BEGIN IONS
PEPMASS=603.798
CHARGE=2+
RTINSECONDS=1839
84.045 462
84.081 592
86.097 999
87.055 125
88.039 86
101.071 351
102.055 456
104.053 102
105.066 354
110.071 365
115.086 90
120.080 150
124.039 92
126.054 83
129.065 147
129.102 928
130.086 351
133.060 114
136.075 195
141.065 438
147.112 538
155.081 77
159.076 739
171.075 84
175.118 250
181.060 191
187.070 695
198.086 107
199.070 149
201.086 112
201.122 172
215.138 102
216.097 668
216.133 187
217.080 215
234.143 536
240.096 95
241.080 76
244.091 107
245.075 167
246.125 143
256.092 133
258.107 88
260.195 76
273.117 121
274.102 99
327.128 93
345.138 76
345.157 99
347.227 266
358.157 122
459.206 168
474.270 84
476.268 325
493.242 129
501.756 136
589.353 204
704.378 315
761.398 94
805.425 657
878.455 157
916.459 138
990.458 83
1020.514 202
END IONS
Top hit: GESQTDIEISK [confident]
Backbone bonds with an ion: 9 of 10
Taxon: Sparus aurata
Fragment assignments:
147.112	y1
234.143	y2
347.227	y3
476.268	y4
589.353	y5
704.378	y6
805.425	y7
1020.514	y9
187.070	b2
274.102	b3
129.102	y1-H2O
130.086	y1-NH3
216.133	y2-H2O
916.459	y8-NH3
501.756	y9-H2O++
256.092	b3-H2O
159.076	a2
198.086	int(SQ-H2O)
199.070	int(ES-H2O)
201.122	int(IS)
216.097	int(SQ)
217.080	int(ES)
327.128	int(ESQ-H2O)
345.138	int(ESQ)
358.157	int(DIE)
459.206	int(TDIE)
84.045	E-H2O immonium
84.081	K-NH3 immonium
86.097	L/I immonium
88.039	D immonium
101.071	Q immonium
102.055	E immonium

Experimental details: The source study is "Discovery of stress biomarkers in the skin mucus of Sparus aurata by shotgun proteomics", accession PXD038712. The sample was prepared from Sparus aurata. Conditions of this sample: material: skin mucus; treatment: hypoxia. Proteins were cut into peptides with trypsin. Spectrometer: Q Exactive.